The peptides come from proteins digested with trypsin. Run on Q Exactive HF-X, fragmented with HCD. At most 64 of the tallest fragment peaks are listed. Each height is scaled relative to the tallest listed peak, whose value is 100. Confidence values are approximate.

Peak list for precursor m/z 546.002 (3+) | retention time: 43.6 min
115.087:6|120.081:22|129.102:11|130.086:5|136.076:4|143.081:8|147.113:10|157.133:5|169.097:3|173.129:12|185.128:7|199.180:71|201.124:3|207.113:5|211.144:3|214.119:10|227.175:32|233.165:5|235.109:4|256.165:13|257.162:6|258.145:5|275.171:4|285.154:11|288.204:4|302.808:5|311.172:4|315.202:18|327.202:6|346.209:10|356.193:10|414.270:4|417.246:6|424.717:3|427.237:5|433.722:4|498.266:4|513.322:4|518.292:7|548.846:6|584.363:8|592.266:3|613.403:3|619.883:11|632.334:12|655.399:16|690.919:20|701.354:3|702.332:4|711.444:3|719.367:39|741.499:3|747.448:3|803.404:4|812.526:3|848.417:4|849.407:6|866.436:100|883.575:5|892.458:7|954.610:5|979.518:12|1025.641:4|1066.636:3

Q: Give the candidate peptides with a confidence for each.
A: AAIAAAAAAAAAKAKVPAK
How sure: almost certain, 99%

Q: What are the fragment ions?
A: {"115.087": "a2", "129.102": "y1-H2O", "130.086": "y1-NH3", "143.081": "b2", "147.113": "y1", "201.124": "y2-NH3", "214.119": "int AAA", "256.165": "b3", "285.154": "int AAAA", "315.202": "y3", "327.202": "b4", "414.270": "y4", "513.322": "y11^2+", "548.846": "y12^2+", "584.363": "y13^2+", "613.403": "y6", "619.883": "y14^2+", "655.399": "y15^2+", "690.919": "y16^2+", "741.499": "y7", "812.526": "y8", "883.575": "y9", "954.610": "y10", "1025.641": "y11"}
Another precursor seems to contribute: LLFSNTAAQK, charge 2, m/z 546.81; its peaks: b2 227.175, y2 275.171, y3 346.209, y4 417.246, y5 518.292, y6 632.334, y7 719.367, y8 866.436, y9 979.518